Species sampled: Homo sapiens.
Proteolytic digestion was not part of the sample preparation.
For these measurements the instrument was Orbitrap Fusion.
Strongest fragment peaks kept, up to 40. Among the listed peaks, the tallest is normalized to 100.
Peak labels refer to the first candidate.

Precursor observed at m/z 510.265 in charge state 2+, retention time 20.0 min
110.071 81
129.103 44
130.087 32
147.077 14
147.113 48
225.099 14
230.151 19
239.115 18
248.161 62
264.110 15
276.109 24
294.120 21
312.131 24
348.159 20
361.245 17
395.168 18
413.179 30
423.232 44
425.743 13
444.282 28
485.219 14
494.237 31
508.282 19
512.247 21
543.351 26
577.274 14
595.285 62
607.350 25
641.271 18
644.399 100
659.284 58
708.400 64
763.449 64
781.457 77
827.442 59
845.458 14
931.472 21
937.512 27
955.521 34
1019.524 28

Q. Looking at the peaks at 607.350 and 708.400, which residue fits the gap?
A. With a residue mass of 101.048, threonine (T) matches the gap of 101.050.

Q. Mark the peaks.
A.
- y1 +K, 147.113
- y2 +T, 248.161
- y3 +I, 361.245
- y4 +M(ox), 508.282
- y5 +V, 607.350
- y6 +T, 708.400
- y7 +H, 845.458
- y7^2+, 423.232
- b3 +SSH, 312.131
- b4 +T, 413.179
- b5 +V, 512.247
- b6 +M(ox), 659.284
- y1-H2O, 129.103
- y1-NH3, 130.087
- y2-H2O, 230.151
- y4-CH4SO, 444.282
- y5-CH4SO, 543.351
- y6-CH4SO, 644.399
- y7-CH4SO, 781.457
- y7-H2O, 827.442
- b3-H2O, 294.120
- b4-H2O, 395.168
- b5-H2O, 494.237
- b6-CH4SO, 595.285
- b6-H2O, 641.271
- a2, 147.077
- prec, 1019.524
- int. SH, 225.099
- int. HT, 239.115
- int. TVM(ox), 348.159
- int. HTVM(ox), 485.219
- H immonium, 110.071

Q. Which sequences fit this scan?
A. SSHTVM(ox)ITK
Probability: 0.99
Also possible: none in contention